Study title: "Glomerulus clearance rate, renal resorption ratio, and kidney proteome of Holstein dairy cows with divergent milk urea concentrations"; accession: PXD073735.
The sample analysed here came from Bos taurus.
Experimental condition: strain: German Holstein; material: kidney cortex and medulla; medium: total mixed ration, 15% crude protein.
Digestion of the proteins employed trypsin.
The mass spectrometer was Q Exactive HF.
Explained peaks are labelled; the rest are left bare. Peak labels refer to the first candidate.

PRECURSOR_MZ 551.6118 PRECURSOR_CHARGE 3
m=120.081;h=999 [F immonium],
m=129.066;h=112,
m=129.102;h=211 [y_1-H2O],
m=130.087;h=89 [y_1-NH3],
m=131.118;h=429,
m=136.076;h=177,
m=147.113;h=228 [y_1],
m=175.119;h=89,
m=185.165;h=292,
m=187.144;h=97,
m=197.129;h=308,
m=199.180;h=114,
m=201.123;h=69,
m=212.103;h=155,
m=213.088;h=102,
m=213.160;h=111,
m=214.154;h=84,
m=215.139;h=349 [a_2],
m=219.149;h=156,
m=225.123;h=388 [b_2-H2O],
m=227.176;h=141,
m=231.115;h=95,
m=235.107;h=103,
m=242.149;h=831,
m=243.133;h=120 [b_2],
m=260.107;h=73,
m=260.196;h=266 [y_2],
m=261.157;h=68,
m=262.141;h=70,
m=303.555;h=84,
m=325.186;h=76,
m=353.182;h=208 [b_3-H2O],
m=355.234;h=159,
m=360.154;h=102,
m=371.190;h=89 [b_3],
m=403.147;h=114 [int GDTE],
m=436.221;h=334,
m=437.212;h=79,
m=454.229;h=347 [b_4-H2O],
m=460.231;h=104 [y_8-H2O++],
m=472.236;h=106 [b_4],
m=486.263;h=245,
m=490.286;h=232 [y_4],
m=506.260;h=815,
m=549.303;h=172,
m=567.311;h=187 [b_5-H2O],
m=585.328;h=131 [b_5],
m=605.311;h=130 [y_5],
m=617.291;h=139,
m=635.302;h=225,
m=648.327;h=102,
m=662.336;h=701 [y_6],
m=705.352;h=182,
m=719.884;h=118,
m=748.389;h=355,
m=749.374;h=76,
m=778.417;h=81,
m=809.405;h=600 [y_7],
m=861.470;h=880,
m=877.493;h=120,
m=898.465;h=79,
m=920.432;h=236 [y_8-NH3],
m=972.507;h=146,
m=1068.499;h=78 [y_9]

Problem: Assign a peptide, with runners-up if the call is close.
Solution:
* EIQTLMQFGDTEIK (99%)
Further peaks fit a co-eluting peptide: LQLLEPFDK, 2+, precursor 551.81. Ions: b_2 242.149, y_2 262.141, b_3 355.234, y_4 506.260, y_5 635.302, y_6 748.389, y_7 861.470